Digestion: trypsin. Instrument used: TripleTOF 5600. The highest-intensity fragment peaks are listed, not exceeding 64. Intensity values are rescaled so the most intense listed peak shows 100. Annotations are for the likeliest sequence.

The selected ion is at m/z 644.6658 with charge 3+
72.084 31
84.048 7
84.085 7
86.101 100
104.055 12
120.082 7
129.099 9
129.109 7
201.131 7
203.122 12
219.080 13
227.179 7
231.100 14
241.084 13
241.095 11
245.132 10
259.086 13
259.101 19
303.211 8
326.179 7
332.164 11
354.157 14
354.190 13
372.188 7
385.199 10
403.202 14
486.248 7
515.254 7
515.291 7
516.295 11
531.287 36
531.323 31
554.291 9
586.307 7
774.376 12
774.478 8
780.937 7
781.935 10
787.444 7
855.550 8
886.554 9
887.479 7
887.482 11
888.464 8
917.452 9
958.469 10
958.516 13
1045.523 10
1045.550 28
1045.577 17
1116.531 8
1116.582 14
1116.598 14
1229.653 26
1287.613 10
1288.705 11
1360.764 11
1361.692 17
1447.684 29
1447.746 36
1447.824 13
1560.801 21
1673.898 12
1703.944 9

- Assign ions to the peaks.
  [(1447.75, "y13"), (531.32, "y4"), (1045.55, "y9"), (1229.65, "y11"), (1560.80, "y14"), (354.16, "b3-H2O"), (403.20, "internal SMLA"), (231.10, "a2"), (1116.58, "y10"), (259.09, "b2"), (958.52, "y8"), (241.08, "b2-H2O"), (1673.90, "y15"), (104.06, "Imm-M"), (774.38, "y6"), (332.16, "internal LSM"), (385.20, "internal PMR"), (1045.52, "b10"), (554.29, "b5-H2O"), (129.10, "y1-H2O"), (303.21, "y2"), (887.48, "b8"), (372.19, "b3"), (780.94, "y14++")]

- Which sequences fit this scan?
  EELLSMLASALQDPMRK
Probability correct: 99%

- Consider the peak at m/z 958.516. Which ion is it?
  m/z 958.516 = y8; the last 8 residues (ALQDPMRK), charge 1+.